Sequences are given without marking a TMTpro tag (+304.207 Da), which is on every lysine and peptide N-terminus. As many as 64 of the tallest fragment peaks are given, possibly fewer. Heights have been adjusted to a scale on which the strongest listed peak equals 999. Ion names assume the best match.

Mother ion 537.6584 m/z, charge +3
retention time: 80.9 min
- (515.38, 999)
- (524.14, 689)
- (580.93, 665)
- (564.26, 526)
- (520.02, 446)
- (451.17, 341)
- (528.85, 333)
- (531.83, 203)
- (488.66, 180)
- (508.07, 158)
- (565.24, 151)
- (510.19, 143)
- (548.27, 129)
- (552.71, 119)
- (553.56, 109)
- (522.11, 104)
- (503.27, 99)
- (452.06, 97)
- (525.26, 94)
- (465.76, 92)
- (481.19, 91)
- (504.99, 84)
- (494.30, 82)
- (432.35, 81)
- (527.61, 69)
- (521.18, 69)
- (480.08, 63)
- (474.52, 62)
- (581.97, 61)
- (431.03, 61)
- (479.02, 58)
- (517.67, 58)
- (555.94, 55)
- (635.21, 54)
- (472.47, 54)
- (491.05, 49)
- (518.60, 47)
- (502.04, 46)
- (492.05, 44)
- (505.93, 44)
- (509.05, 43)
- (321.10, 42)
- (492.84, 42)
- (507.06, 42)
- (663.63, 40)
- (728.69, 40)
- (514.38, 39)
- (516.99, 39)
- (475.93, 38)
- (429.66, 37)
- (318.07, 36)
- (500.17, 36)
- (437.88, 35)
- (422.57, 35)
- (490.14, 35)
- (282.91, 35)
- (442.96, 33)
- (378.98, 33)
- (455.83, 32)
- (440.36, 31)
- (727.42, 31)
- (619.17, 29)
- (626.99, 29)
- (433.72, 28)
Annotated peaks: 451.17 -> y1 +K; 432.35 -> b6^2; 488.66 -> b7^2 +L; 580.93 -> b9^2 +AL; 465.76 -> y6-H2O^2; 515.38 -> b8-H2O^2 or y7-H2O^2; 524.14 -> b8^2 or y7^2; 564.26 -> y2 or b3; 531.83 -> p-H2O^3; 452.06 -> y1 13C
Rank 1: SGN[Deamidated]VAELALK - low or QEGLESVLK - very low
The evidence is split between these peptides.
Precursor neutral mass: 1609.953 Da

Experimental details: Sample organism: Homo sapiens. Conditions of this sample: strain: THP-1; material: cells, anti-FLAG immunoprecipitate; treatment: anti-FLAG pull-down; mixed bait: parental, FLAG-KANSL2, FLAG-KANSL3, FLAG-KAT8. Digest: trypsin. Recorded with CID fragmentation (instrument: Orbitrap Fusion Lumos). Fragment masses are of low resolution, good to about 0.5 m/z.